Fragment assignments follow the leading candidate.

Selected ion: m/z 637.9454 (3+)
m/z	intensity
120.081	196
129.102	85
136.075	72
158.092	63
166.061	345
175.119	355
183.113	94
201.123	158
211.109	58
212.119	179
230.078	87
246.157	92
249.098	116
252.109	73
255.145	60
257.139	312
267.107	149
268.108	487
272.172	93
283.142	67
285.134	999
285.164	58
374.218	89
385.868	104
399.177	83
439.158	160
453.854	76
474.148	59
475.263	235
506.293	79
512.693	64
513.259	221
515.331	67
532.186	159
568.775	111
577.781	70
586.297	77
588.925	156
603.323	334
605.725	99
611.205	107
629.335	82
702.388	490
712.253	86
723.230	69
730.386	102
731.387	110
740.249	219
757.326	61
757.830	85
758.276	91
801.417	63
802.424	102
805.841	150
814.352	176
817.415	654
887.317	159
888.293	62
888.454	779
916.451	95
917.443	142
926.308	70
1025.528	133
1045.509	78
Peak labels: 120.081: immonium F, 158.092: y1-NH3, 175.119: y1, 230.078: internal-ND, 246.157: y2, 249.098: internal-EH-H2O, 252.109: internal-HN, 257.139: a2, 267.107: internal-EH, 285.134: b2, 374.218: y3, 399.177: b3, 474.148: internal-NDED, 475.263: y4, 512.693: b8(2+), 513.259: y9(2+), 568.775: y10-H2O(2+), 577.781: y10(2+), 586.297: y5-NH3, 588.925: y15(3+), 603.323: y5, 605.725: b10(2+), 702.388: y6, 757.326: y13(2+), 757.830: y13(2+) isotope, 758.276: b6, 805.841: y14-NH3(2+), 814.352: y14(2+), 817.415: y7, 887.317: b7, 888.454: y8
Match: FHNDEDEHADVQTQAR (confident, 99%)
Modifications: none | Chemical formula: C78H114N26O31 | Theoretical neutral mass: 1910.8143 Da | Mass error: +0.0 ppm | Matched intensity: 63% | From protein: NAD+ dependent glutamate dehydrogenase (PTSG_03508, F2U5T7) | Protein positions: 131-146 | Species: Salpingoeca rosetta | Precursor neutral mass: 1910.814 Da | Stretches of unproven order: D4-D6

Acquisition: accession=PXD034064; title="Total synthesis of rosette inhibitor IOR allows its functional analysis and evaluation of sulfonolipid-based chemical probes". Digested with trypsin.